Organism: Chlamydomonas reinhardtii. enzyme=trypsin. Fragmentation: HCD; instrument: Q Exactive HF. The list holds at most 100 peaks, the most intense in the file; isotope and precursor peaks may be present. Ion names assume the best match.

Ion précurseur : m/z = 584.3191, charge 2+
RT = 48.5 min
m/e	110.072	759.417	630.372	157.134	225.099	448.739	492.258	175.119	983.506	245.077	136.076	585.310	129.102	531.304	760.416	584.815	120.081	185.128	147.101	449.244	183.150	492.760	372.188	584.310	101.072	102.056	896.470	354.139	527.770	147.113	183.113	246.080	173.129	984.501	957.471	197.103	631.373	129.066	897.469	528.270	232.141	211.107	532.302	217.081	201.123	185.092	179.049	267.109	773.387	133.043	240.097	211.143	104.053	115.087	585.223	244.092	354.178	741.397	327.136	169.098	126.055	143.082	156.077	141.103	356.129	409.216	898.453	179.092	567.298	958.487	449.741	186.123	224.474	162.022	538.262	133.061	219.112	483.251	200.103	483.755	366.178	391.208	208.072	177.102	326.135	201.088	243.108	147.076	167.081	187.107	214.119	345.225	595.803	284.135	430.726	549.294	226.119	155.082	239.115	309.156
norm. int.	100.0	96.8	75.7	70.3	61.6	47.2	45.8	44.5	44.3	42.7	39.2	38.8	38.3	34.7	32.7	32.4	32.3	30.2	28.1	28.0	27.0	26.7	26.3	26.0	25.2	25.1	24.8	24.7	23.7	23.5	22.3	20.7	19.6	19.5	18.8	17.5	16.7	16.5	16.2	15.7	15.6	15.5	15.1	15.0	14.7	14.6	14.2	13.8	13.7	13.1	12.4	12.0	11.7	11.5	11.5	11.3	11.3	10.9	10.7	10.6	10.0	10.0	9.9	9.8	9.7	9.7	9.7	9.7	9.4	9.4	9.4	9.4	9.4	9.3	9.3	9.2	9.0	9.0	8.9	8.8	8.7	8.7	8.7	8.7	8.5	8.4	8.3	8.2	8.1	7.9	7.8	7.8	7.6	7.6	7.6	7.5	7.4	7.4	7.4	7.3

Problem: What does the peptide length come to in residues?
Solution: Number of residues: 10.

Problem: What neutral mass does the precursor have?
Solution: It comes to 1166.624 Da, via (m/z − 1.00728) × 2.

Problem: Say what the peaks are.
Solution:
y1 175.119
y2 232.141
y3 345.225
y4 531.304
y5 630.372
y6 759.417
y7 896.470
y7 2+ 448.739
y8 983.506
y8 2+ 492.258
b2 185.128
b4 409.216
b5 538.262
y6-H2O 741.397
y8-H2O 2+ 483.251
b4-H2O 391.208
a2 157.134
int(SHE) 354.139
int(HEV) 366.178
Imm-E 102.056
Imm-H 110.072
y7 2+ iso1 449.244
y7 2+ iso2 449.741
y8-H2O 2+ iso1 483.755
y8 2+ iso1 492.760
y5 iso1 631.373
y6 iso1 760.416
y7 iso1 897.469
y8 iso1 984.501

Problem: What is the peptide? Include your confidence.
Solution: ALSHEVWLGR
Chance of being right: 0.99

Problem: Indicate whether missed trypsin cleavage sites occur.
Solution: No missed cleavages.